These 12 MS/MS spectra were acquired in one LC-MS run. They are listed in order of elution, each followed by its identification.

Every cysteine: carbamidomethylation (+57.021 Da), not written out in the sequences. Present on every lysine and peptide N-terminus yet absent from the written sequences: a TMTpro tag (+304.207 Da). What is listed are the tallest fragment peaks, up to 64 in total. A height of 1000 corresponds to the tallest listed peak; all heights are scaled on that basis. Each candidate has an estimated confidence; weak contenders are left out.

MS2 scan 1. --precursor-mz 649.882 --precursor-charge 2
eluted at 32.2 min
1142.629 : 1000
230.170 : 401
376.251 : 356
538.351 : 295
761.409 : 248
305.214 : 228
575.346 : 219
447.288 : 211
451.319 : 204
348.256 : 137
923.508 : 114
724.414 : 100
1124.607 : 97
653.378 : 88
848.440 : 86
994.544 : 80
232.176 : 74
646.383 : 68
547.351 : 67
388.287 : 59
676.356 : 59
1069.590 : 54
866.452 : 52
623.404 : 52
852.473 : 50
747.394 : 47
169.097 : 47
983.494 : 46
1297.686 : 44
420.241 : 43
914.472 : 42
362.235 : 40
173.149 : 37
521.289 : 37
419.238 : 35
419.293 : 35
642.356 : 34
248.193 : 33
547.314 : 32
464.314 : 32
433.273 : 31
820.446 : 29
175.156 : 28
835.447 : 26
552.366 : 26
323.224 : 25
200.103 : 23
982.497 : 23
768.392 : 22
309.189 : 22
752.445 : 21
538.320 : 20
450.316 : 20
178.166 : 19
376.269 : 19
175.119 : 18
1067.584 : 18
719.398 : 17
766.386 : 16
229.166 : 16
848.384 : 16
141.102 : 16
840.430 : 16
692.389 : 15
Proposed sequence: AAQADSK (very strong)
Formula: C43[13C]14H97N11[15N]4O18
Backbone bonds with an ion: 6 of 6
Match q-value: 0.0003
Protein: RalBP1-associated Eps domain-containing protein 1 (Reps1, O54916)
Ions assigned:
- 376.251: b1
- 538.351: y2
- 761.409: b5
- 305.214: tag ion
- 575.346: b3
- 447.288: b2
- 451.319: y1
- 348.256: a1
- 923.508: y6
- 724.414: y4
- 653.378: y3
- 848.440: b6
- 646.383: b4
- 547.351: a3
- 852.473: y5
- 419.293: a2
- 820.446: a6
- 835.447: y5-NH3
- 200.103: int(AQ)

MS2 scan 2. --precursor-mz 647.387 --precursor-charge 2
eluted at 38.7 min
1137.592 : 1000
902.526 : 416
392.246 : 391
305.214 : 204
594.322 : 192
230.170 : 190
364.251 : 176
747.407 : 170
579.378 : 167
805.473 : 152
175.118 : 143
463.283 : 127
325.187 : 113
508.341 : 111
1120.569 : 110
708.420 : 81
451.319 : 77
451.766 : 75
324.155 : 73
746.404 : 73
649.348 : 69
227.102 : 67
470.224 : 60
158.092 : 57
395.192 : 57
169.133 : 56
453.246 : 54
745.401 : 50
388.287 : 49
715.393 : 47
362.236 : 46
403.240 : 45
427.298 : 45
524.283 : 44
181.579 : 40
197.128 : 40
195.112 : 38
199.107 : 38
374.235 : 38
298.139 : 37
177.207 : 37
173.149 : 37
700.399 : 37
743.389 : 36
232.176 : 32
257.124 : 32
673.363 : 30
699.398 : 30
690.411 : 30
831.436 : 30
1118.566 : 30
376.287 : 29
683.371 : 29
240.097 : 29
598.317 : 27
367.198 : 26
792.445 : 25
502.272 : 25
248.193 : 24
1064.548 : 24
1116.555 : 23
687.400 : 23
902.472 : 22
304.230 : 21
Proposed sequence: SPPEAGK (very strong)
Formula: C45[13C]14H98N10[15N]4O17
Backbone bonds with an ion: 6 of 6
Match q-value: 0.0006
Protein: Protein GPR107 (Gpr107, Q8BUV8)
Ions assigned:
- 902.526: y6
- 392.246: b1
- 305.214: tag ion
- 364.251: a1
- 579.378: y3
- 805.473: y5
- 508.341: y2
- 708.420: y4
- 451.319: y1
- 451.766: y6(2+)
- 324.155: int(PPE)
- 395.192: int(PPEA)
- 715.393: b4
- 403.240: y5(2+)
- 298.139: int(PEA)
- 690.411: y4-H2O
- 687.400: a4

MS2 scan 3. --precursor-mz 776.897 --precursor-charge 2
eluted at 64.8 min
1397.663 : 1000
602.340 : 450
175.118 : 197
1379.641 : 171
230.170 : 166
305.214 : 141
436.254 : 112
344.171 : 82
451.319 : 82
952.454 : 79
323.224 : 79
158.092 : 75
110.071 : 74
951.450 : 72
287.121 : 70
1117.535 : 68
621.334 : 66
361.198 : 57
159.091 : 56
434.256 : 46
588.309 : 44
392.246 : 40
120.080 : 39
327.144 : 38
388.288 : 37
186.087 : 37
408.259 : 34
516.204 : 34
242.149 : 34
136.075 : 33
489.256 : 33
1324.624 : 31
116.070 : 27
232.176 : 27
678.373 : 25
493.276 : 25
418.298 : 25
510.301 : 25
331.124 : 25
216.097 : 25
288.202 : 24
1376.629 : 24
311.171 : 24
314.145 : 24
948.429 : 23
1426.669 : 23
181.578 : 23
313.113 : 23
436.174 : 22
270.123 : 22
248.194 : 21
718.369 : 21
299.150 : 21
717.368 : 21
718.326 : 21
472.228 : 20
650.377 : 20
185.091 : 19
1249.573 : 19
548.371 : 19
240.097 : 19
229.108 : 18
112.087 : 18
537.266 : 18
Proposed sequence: MGQQSDIQWR (very strong)
Formula: C60[13C]7H106N18[15N]2O20S
Backbone bonds with an ion: 8 of 9
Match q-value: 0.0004
Protein: E3 SUMO-protein ligase RanBP2 (Ranbp2, Q9ERU9)
Ions assigned:
- 602.340: y4
- 175.118: y1
- 305.214: tag ion
- 436.254: b1
- 344.171: y2-NH3
- 952.454: b6 isotope
- 158.092: y1-NH3
- 951.450: b6
- 1117.535: y9
- 621.334: b3
- 361.198: y2
- 159.091: imm. W
- 408.259: a1
- 489.256: y3
- 493.276: b2
- 331.124: int(QSD)
- 314.145: int(GQQ)
- 313.113: int(QSD-H2O)
- 717.368: y5
- 472.228: y3-NH3
- 112.087: imm. R-NH3

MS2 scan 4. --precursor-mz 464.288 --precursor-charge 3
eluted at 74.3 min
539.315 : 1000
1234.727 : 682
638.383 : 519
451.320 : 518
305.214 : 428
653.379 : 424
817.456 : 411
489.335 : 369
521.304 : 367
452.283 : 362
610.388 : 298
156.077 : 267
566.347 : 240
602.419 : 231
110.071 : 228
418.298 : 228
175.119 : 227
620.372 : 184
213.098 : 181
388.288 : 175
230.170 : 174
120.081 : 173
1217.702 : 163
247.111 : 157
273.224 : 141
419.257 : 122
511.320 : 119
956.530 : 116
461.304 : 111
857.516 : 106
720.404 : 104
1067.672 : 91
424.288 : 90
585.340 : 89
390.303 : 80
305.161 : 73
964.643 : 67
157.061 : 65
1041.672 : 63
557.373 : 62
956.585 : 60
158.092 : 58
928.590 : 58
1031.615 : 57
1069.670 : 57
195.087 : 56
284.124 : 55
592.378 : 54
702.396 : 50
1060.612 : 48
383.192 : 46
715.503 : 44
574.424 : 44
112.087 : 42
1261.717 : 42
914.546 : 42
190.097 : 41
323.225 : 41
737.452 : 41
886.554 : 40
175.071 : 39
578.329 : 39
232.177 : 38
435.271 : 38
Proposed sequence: IRPGEVLFR (very strong)
Formula: C58[13C]7H108N16[15N]2O15
Backbone bonds with an ion: 7 of 8
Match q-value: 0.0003
Protein: GDP-D-glucose phosphorylase 1 (Gdpgp1, Q3TLS3)
Ions assigned:
- 305.214: tag ion
- 817.456: y7
- 418.298: b1
- 175.119: y1
- 120.081: imm. F
- 956.530: y8-NH3
- 857.516: b5
- 720.404: y6
- 390.303: a1
- 305.161: y2-NH3
- 1041.672: a7
- 557.373: b2-NH3
- 956.585: b6
- 158.092: y1-NH3
- 928.590: a6
- 1069.670: b7
- 702.396: y6-H2O
- 112.087: imm. R-NH3
- 435.271: y3

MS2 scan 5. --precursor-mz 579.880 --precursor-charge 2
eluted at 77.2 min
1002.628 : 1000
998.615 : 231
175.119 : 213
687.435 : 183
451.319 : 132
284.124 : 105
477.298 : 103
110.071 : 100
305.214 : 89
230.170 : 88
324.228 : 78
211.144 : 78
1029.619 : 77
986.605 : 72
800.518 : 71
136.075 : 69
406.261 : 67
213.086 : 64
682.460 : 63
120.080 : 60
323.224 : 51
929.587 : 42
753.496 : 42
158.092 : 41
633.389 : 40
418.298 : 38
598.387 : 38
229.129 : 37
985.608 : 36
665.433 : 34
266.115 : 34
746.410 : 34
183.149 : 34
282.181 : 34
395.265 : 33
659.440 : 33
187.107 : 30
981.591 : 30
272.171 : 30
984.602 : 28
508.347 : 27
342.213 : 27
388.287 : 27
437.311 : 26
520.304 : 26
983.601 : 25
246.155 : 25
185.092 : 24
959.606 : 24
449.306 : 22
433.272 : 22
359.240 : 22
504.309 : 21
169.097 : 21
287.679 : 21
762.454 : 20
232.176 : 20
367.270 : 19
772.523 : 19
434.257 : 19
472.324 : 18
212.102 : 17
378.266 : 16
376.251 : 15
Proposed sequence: TAPLILAR (very strong)
Formula: C47[13C]7H96N12[15N]2O13
Backbone bonds with an ion: 6 of 7
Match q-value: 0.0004
Protein: E3 ubiquitin-protein ligase UBR4 (Ubr4, A2AN08)
Ions assigned:
- 175.119: y1
- 687.435: b4
- 477.298: b2
- 305.214: tag ion
- 324.228: int(PLI)
- 800.518: b5
- 406.261: b1
- 682.460: y6
- 753.496: y7
- 158.092: y1-NH3
- 229.129: y2-NH3
- 665.433: y6-NH3
- 282.181: int(APL)
- 395.265: int(APLI)
- 659.440: a4
- 508.347: int(PLILA)
- 342.213: y3-NH3
- 437.311: int(PLIL)
- 246.155: y2
- 449.306: a2
- 359.240: y3
- 772.523: a5
- 472.324: y4
- 378.266: a1

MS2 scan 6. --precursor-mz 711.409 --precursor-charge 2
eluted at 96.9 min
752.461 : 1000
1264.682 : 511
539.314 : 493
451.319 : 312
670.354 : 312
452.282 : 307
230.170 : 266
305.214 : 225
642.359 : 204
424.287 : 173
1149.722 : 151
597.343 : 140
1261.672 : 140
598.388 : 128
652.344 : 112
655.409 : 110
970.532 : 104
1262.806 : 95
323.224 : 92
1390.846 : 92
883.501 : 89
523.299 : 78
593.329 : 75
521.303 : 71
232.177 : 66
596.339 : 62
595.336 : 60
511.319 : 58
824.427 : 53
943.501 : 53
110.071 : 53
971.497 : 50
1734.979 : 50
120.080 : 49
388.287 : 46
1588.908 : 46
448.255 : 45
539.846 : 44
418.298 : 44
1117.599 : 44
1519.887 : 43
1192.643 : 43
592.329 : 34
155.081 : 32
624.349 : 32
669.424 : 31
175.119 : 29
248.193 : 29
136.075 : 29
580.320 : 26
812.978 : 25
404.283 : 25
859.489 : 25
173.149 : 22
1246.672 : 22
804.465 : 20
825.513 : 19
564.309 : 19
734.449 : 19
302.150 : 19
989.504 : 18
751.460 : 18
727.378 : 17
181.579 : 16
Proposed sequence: FSMPGFK (very strong)
Formula: C55[13C]14H106N10[15N]4O15S
Backbone bonds with an ion: 6 of 6
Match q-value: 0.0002
Protein: AHNAK nucleoprotein (Ahnak, E9Q616)
Ions assigned:
- 752.461: y4
- 539.314: b2
- 451.319: y1
- 670.354: b3
- 452.282: b1
- 305.214: tag ion
- 642.359: a3
- 424.287: a1
- 598.388: y2
- 652.344: b3-H2O
- 655.409: y3
- 970.532: y6
- 883.501: y5
- 521.303: b2-H2O
- 511.319: a2
- 824.427: b5
- 943.501: a6
- 971.497: b6
- 120.080: imm. F
- 155.081: int(PG)
- 734.449: y4-H2O
- 302.150: int(PGF)

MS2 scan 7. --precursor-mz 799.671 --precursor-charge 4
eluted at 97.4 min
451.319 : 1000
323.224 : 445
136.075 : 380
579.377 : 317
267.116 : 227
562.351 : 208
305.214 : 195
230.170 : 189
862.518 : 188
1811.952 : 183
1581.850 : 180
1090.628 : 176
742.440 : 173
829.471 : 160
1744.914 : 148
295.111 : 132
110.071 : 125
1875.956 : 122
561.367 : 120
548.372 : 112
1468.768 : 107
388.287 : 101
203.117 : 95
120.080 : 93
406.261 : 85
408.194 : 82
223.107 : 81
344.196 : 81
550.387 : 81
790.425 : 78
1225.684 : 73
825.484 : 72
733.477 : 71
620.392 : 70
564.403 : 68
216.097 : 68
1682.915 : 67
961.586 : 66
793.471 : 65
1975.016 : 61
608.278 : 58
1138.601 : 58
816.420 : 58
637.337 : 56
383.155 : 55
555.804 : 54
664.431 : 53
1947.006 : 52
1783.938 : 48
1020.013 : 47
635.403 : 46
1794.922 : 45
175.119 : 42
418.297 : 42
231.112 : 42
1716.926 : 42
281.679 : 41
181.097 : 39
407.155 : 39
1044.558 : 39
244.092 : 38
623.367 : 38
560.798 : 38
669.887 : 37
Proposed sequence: M[Oxidation]FLGDNAHLSIINEYLSQSYQK (strong)
Formula: C131[13C]14H225N31[15N]4O43S
Backbone bonds with an ion: 7 of 21
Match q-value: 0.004
Protein: Ras GTPase-activating-like protein IQGAP1 (Iqgap1, Q9JKF1)
Ions assigned:
- 451.319: y1
- 136.075: imm. Y
- 579.377: y2
- 562.351: y2-NH3
- 305.214: tag ion
- 1811.952: b14-CH4SO
- 742.440: y3
- 829.471: y4
- 110.071: imm. H
- 1875.956: b14
- 561.367: y2-H2O
- 120.080: imm. F
- 1682.915: b13-CH4SO
- 1975.016: b15-CH4SO
- 1020.013: b15(2+)
- 281.679: y2-NH3(2+)
- 407.155: int(NEY)
- 1044.558: y6
Looks chimeric with: TITLEVEPSDTIENVK (3+), giving y2 550.387, b3 620.392, y3 664.431, b4 733.477, y4 793.471, b5 862.518, b6 961.586, b7 1090.628

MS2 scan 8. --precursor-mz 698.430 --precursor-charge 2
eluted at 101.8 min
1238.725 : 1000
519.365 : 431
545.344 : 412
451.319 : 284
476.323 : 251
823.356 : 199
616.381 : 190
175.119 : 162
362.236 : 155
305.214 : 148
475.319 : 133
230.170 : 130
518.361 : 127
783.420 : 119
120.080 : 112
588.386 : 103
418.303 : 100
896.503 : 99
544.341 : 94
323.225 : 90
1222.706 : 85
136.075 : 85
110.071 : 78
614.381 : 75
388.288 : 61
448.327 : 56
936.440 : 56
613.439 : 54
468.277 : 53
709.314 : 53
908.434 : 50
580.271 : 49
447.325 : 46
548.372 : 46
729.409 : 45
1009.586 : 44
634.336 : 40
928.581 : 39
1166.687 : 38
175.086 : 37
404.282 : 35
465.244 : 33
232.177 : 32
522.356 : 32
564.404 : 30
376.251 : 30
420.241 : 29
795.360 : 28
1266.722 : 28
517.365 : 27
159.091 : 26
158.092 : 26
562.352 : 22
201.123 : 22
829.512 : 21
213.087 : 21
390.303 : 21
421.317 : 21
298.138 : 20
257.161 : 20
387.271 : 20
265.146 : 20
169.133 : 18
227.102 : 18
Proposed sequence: YVSELILVR (strong)
Formula: C59[13C]7H111N13[15N]2O17
Backbone bonds with an ion: 6 of 8
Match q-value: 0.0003
Protein: Platelet-derived growth factor receptor beta (Pdgfrb, P05622)
Ions assigned:
- 175.119: y1
- 305.214: tag ion
- 783.420: b4
- 896.503: b5
- 136.075: imm. Y
- 613.439: y5
- 468.277: b1
- 1009.586: b6
- 928.581: y8
- 158.092: y1-NH3
- 829.512: y7
- 257.161: y2-NH3
- 387.271: y3

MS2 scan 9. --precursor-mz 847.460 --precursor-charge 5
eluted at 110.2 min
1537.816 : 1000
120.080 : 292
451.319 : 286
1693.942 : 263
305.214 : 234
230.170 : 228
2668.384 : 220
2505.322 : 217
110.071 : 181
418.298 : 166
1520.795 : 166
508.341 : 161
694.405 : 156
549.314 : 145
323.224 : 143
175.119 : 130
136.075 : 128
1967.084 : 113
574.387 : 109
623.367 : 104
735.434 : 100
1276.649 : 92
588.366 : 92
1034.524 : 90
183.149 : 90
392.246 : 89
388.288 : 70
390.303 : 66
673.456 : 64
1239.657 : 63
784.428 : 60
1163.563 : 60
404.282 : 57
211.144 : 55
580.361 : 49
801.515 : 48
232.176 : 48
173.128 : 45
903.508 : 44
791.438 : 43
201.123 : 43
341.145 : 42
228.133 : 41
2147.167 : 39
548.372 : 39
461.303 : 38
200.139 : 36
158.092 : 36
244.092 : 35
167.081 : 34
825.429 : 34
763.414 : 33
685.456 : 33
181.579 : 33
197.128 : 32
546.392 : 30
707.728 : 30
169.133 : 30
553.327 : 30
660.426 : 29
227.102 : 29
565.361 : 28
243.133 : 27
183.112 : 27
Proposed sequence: SPVFLFEDHTGKPTPENYPLFSTVNIADGK (strong)
Formula: C177[13C]21H301N39[15N]6O56
Backbone bonds with an ion: 11 of 29
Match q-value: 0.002
Ions assigned:
- 120.080: imm. F
- 451.319: y1
- 305.214: tag ion
- 2668.384: b18
- 2505.322: b17
- 110.071: imm. H
- 508.341: y2
- 694.405: y4
- 136.075: imm. Y
- 1967.084: b12
- 623.367: y3
- 735.434: b4
- 588.366: b3
- 392.246: b1
- 1239.657: b8
- 341.145: int(PEN)
- 2147.167: b14-H2O
- 461.303: a2
- 244.092: int(ADG)

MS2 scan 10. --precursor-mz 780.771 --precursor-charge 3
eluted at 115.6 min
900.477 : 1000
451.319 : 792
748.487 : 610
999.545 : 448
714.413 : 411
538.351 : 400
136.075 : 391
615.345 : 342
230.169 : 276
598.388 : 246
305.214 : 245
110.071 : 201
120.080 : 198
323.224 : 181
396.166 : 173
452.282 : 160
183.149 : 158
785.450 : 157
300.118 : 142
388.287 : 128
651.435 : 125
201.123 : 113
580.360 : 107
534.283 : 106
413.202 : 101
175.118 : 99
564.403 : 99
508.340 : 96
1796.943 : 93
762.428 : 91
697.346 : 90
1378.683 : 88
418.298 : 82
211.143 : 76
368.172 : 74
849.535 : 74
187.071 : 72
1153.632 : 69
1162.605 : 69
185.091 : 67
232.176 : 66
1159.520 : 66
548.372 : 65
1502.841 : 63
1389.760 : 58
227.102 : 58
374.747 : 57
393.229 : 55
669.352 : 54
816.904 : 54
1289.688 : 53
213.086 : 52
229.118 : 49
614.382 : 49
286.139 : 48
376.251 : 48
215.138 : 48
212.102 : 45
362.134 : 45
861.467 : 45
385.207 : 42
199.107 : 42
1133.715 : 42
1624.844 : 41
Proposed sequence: FYVADVYTDLTPLSK (very strong)
Formula: C98[13C]14H172N18[15N]4O31
Backbone bonds with an ion: 13 of 14
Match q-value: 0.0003
Protein: Endoribonuclease Dicer (Dicer1, Q8R418)
Ions assigned:
- 900.477: b5
- 451.319: y1
- 748.487: y4
- 999.545: b6
- 714.413: b3
- 538.351: y2
- 136.075: imm. Y
- 615.345: b2
- 305.214: tag ion
- 120.080: imm. F
- 452.282: b1
- 183.149: int(PL-CO)
- 785.450: b4
- 651.435: y3
- 201.123: int(LS)
- 1378.683: b9
- 211.143: int(PL)
- 849.535: y5
- 187.071: int(AD)
- 1162.605: b7
- 374.747: y4(2+)
- 229.118: int(DL)
- 286.139: int(VAD)
- 215.138: int(LT)
- 385.207: int(VADV)
- 199.107: int(TP)

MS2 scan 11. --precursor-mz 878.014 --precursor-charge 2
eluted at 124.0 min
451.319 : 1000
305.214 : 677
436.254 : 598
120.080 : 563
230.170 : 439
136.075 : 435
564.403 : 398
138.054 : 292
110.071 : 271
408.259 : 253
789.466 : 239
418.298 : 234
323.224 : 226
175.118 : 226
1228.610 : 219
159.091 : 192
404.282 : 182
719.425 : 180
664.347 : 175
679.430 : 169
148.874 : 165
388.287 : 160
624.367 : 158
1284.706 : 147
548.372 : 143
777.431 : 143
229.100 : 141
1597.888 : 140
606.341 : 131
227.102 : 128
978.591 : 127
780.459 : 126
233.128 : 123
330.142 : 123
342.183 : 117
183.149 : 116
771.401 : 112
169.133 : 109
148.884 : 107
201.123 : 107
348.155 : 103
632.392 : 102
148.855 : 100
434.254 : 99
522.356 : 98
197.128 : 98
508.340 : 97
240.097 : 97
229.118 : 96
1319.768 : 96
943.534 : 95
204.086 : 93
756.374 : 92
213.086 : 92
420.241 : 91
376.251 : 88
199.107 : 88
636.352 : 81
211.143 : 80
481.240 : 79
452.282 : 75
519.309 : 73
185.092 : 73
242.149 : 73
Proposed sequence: MPMIWLDLK (very strong)
Formula: C70[13C]14H137N13[15N]4O18S2
Backbone bonds with an ion: 6 of 8
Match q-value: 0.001
Protein: Tyrosine-protein phosphatase non-receptor type 23 (Ptpn23, Q6PB44)
Ions assigned:
- 451.319: y1
- 305.214: tag ion
- 436.254: b1
- 564.403: y2
- 408.259: a1
- 159.091: imm. W
- 664.347: b3
- 679.430: y3
- 777.431: b4
- 978.591: y5
- 342.183: int(PMI)
- 1319.768: y8
- 756.374: int(PMIWLD)
- 636.352: a3
Looks chimeric with: SVDLVSSVEGAPPFPVSLSWVR (3+), giving y1 175.118, b3 606.341, b4 719.425, y8 943.534, y11 1284.706

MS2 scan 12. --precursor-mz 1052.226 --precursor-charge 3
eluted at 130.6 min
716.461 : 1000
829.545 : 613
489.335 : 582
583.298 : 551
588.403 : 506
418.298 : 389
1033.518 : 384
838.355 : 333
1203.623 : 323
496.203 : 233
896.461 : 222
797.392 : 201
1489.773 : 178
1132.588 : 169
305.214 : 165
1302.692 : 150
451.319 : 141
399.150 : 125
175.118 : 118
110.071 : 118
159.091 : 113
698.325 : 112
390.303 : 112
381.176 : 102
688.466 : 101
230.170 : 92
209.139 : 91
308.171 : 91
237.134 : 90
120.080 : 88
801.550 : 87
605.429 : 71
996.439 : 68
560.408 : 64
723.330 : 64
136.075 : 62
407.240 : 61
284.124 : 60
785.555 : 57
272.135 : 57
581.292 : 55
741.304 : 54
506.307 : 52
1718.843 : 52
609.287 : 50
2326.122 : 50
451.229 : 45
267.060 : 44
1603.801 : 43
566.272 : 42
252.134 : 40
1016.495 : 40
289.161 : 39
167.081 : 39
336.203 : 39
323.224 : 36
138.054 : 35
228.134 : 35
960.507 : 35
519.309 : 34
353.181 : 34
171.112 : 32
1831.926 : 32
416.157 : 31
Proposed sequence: LAVQLPPGEDLNDWVAVHVVDFFNR (very strong)
Formula: C140[13C]7H221N35[15N]2O40
Backbone bonds with an ion: 16 of 24
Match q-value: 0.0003
Protein: MOB kinase activator 3A (Mob3a, Q8BSU7)
Ions assigned:
- 716.461: b4
- 829.545: b5
- 489.335: b2
- 583.298: y4
- 588.403: b3
- 418.298: b1
- 1033.518: y8
- 1203.623: y10
- 496.203: int(PPGED)
- 896.461: y7
- 797.392: y6
- 1132.588: y9
- 305.214: tag ion
- 1302.692: y11
- 399.150: int(PGED)
- 175.118: y1
- 110.071: imm. H
- 159.091: imm. W
- 698.325: y5
- 390.303: a1
- 381.176: int(PPGE)
- 688.466: a4
- 209.139: int(VH-CO)
- 308.171: int(AVH)
- 237.134: int(VH)
- 120.080: imm. F
- 801.550: a5
- 560.408: a3
- 407.240: int(VAVH)
- 284.124: int(PGE)
- 272.135: y2-NH3
- 609.287: int(PPGEDL)
- 2326.122: y20
- 451.229: int(HVVD)
- 1603.801: y13
- 566.272: y4-NH3
- 252.134: int(PPG)
- 1016.495: y8-NH3
- 289.161: y2
- 336.203: int(VHV)
- 228.134: int(VQ)
- 171.112: int(AV)
- 416.157: int(NDW)

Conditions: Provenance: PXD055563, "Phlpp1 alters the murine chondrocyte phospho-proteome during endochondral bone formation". The sample is from Mus musculus. Sample details: material: chondrocytes; extract: total protein (unenriched); fraction: 01. Proteins were digested with trypsin. Instrument | Orbitrap Fusion Lumos.